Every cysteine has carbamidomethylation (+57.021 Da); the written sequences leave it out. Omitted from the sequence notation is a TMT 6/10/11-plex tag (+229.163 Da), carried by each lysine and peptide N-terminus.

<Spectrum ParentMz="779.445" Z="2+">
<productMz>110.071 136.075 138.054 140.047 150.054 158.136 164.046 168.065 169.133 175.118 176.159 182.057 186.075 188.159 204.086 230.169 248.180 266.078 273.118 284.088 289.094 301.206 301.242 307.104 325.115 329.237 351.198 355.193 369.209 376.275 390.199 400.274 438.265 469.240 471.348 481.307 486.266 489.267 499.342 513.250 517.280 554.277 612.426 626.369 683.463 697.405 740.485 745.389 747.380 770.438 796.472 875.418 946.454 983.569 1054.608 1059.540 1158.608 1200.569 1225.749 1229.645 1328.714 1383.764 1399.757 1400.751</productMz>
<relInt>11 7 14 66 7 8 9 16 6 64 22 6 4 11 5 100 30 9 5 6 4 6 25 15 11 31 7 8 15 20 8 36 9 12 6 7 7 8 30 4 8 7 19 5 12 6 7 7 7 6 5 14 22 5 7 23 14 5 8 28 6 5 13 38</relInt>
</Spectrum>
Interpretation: VAVLAGSSSAPVDR
Match confidence: 99%
Formula: C64[13C]4H117N18[15N]O22; Explained intensity: 50%; Backbone bonds with an ion: 8 of 13; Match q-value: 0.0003; Protein match: C3H1-type domain-containing protein (NEMVEDRAFT_v1g240589, A7RTM0); Protein positions: 1473-1486; Organism: Nematostella vectensis; Observed mass: 1556.875 Da
Annotation: 175.118 (y1), 230.169 (intact tag), 273.118 (y2-NH3), 301.242 (a1), 329.237 (b1), 400.274 (b2), 469.240 (y4-NH3), 471.348 (a3), 486.266 (y4), 499.342 (b3), 612.426 (b4), 683.463 (b5), 740.485 (b6), 770.438 (prec-H2O++), 875.418 (y9), 946.454 (y10), 983.569 (b9-H2O), 1054.608 (b10-H2O), 1059.540 (y11), 1158.608 (y12), 1229.645 (y13), 1383.764 (b13)

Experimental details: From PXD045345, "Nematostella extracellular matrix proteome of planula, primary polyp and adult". The sample under study is from Nematostella vectensis. Digestion protease: trypsin. These spectra were measured on Q Exactive.